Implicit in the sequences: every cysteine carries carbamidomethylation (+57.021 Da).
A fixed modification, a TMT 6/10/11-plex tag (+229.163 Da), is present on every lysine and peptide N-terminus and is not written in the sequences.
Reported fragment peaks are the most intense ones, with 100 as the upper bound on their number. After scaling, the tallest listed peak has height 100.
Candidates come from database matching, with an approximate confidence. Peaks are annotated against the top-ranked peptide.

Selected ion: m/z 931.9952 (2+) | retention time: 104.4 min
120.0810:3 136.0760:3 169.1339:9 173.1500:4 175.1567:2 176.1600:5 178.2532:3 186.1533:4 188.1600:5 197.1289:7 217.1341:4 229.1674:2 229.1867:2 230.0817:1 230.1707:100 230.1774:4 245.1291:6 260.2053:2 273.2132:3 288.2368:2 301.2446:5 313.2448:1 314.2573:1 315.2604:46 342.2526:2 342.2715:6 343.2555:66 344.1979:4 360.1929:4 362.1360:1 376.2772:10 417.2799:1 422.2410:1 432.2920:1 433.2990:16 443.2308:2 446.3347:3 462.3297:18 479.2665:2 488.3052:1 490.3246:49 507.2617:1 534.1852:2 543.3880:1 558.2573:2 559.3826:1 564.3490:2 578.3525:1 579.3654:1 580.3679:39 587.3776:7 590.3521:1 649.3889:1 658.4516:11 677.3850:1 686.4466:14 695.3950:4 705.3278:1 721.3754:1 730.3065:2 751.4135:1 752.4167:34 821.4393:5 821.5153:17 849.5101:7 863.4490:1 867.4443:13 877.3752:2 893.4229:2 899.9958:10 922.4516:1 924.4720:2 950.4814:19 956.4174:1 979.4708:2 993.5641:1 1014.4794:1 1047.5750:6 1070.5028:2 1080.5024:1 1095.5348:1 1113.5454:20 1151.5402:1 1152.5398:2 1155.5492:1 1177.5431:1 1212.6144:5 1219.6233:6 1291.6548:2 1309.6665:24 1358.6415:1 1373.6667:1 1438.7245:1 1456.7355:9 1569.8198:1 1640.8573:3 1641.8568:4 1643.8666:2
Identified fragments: 376.2772 y1 | 433.2990 y2 | 580.3679 y3 | 695.3950 y4 | 752.4167 y5 | 867.4443 y6 | 1014.4794 y7 | 1177.5431 y8 | 1373.6667 y10 | 343.2555 b1 | 490.3246 b2 | 587.3776 b3 | 686.4466 b4 | 849.5101 b5 | 677.3850 y4-H2O | 950.4814 y7-CH4SO | 1113.5454 y8-CH4SO | 1212.6144 y9-CH4SO | 1309.6665 y10-CH4SO | 1456.7355 y11-CH4SO | 1047.5750 b7-CH4SO | 1219.6233 b9-CH4SO | 315.2604 a1 | 462.3297 a2 | 559.3826 a3 | 658.4516 a4 | 821.5153 a5 | 899.9958 precursor-CH4SO++ | 169.1339 int(PV-CO) | 197.1289 int(PV) | 217.1341 int(FP-CO) | 245.1291 int(FP) | 344.1979 int(FPV) | 360.1929 int(PVY) | 507.2617 int(FPVY) | 120.0810 imm. F | 136.0760 imm. Y | 230.1707 tag ion
Suggested sequence: IFPVYM[+15.9949]DGDFGK (confident)
Elemental formula: C82[13C]8H133N15[15N]2O23S
Matched intensity: 83%
Backbone bonds with an ion: 11 of 11
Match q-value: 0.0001
Protein's organism: Desulfitobacterium hafniense
Observed mass: 1861.976 Da

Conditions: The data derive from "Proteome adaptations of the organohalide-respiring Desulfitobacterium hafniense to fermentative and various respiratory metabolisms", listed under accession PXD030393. The origin of the sample is Desulfitobacterium hafniense DCB-2. Conditions of this sample: strain: DCB-2; material: cells; extract: OFF-Gel peptide fraction; fraction: 01. The peptides result from digestion with trypsin. Spectra were acquired by HCD fragmentation; the instrument was Orbitrap Fusion Lumos.